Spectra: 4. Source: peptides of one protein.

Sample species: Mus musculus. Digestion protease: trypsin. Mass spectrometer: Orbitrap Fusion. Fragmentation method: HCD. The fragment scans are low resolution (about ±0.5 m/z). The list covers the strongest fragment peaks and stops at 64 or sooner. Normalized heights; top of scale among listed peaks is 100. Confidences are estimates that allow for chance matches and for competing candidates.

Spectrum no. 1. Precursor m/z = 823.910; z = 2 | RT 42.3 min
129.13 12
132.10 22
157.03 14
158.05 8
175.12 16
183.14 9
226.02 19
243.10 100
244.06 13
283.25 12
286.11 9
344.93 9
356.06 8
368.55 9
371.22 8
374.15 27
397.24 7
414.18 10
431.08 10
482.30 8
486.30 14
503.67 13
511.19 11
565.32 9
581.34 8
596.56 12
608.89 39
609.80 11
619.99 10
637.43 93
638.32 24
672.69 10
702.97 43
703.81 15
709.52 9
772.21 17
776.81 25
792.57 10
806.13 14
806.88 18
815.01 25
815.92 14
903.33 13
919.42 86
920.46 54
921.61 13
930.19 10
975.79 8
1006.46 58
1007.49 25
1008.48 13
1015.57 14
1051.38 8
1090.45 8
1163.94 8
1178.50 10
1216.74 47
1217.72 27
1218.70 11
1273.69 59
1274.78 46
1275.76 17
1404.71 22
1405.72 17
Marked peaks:
- 175.12: y1 +R
- 919.42: y8
- 1006.46: y9 +S
- 503.67: y9^2+
- 1216.74: y11 +PI
- 608.89: y11^2+
- 1273.69: y12 +G
- 1404.71: y13 +M
- 702.97: y13^2+
- 243.10: b2 +NQ
- 374.15: b3 +M
- 431.08: b4 +G
- 619.99: b12^2+
- 157.03: y1-18
- 226.02: b2-17
- 356.06: b3-18
- 414.18: b4-17
- 511.19: b5-17
- 1090.45: b11-17
- 637.43: y5 or y12^2+
- 815.01: precursor-18^2+
- 920.46: y8 iso1
- 1007.49: y9 iso1
- 1217.72: y11 iso1
- 1274.78: y12 iso1
- 1405.72: y13 iso1
Candidate peptides:
* NQMGPISPGKPMFSR | 0.99

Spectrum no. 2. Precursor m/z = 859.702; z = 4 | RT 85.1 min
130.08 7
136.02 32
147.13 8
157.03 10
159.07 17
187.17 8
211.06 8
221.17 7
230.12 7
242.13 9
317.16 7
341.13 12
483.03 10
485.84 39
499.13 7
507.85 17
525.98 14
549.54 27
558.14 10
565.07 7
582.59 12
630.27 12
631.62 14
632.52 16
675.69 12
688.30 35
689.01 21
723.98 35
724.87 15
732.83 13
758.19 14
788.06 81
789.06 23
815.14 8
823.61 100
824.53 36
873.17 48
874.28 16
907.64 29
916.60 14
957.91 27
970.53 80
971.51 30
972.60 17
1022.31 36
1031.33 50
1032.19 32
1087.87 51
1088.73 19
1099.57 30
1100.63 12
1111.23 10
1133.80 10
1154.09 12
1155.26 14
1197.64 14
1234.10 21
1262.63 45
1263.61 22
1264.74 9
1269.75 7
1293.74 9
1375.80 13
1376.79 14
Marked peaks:
- 147.13: y1 +K
- 630.27: y5
- 970.53: y8 +PDQ
- 485.84: y8^2+
- 1099.57: y9 +E
- 507.85: b8^2+
- 723.98: b12^2+
- 788.06: b13^2+ +Q
- 823.61: b14^2+ +A
- 873.17: b15^2+ +V
- 582.59: b15^3+
- 916.60: b16^2+ +S
- 1234.10: b21^2+
- 130.08: y1-17
- 242.13: y2-18
- 907.64: b16-18^2+
- 549.54: b14^3+ or b9-18^2+
- 1031.33: b18^2+ or y18^2+
- 1087.87: b19^2+ or y19^2+
- 1262.63: y10 or b10
- 1375.80: b11 or y11
- 136.02: immonium Y
- 971.51: y8 iso1
- 1100.63: y9 iso1
Candidate peptides:
* ILHRHELDTFLAQAVSTQLYEPDQLQELK | 0.99

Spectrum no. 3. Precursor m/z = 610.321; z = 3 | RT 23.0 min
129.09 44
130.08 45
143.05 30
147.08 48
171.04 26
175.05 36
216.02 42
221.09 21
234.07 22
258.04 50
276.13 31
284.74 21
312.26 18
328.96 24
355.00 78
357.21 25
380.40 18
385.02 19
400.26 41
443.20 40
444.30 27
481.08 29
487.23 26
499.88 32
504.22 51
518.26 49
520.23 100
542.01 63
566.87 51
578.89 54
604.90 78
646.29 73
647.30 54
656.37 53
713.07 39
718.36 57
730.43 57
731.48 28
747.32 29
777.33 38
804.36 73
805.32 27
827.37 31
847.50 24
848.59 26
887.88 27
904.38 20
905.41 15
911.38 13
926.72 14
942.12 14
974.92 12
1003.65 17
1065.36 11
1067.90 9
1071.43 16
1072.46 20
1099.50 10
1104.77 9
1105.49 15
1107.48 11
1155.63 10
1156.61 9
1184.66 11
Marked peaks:
- 147.08: y1 +K
- 276.13: y2 +E
- 504.22: y4 +VE
- 730.43: y6 +LI
- 443.20: b4
- 656.37: b6 +VN
- 328.96: b6^2+
- 357.21: b7^2+ +G
- 827.37: b8 +N
- 499.88: b10^2+ +NG
- 1099.50: b11 +T
- 713.07: b14^2+ +LIV
- 777.33: b15^2+ +E
- 129.09: y1-18
- 487.23: y4-17
- 731.48: y6 iso1
Candidate peptides:
* ARSQVNGNNGTLIVEEK | 0.99

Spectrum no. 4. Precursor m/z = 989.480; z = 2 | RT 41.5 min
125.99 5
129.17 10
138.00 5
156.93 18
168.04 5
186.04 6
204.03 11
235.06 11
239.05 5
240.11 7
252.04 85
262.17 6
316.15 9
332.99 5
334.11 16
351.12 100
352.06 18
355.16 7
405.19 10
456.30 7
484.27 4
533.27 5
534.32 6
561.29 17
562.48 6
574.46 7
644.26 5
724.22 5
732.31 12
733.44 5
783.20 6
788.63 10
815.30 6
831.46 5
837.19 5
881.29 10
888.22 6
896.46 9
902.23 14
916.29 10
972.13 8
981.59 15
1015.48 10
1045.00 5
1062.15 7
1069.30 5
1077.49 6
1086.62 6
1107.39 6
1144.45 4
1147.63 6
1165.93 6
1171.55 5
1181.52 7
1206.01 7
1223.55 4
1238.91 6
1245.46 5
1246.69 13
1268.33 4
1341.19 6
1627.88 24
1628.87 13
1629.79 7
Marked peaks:
- 405.19: y3 +KEE
- 533.27: y4 +Q
- 732.31: y6 +AQ
- 831.46: y7 +V
- 902.23: y8 +A
- 1144.45: y10 +LE
- 1627.88: y14
- 252.04: b2 +NH
- 351.12: b3 +V
- 1147.63: b10
- 1246.69: b11 +V
- 644.26: y5-17
- 235.06: b2-17
- 332.99: b3-18
- 334.11: b3-17
- 352.06: b3 iso1
- 733.44: y6 iso1
- 1628.87: y14 iso1
Candidate peptides:
* NHVPEQELEAVAQQKEE | 0.99

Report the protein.
Constitutive coactivator of PPAR-gamma-like protein 2 (Fam120c, Q8C3F2).

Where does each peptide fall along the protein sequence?
NQMGPISPGKPMFSR (430-444), ILHRHELDTFLAQAVSTQLYEPDQLQELK (776-804), ARSQVNGNNGTLIVEEK (1024-1040), NHVPEQELEAVAQQKEE (1075-1091).

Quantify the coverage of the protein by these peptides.
78 of 1091 residues covered (7%).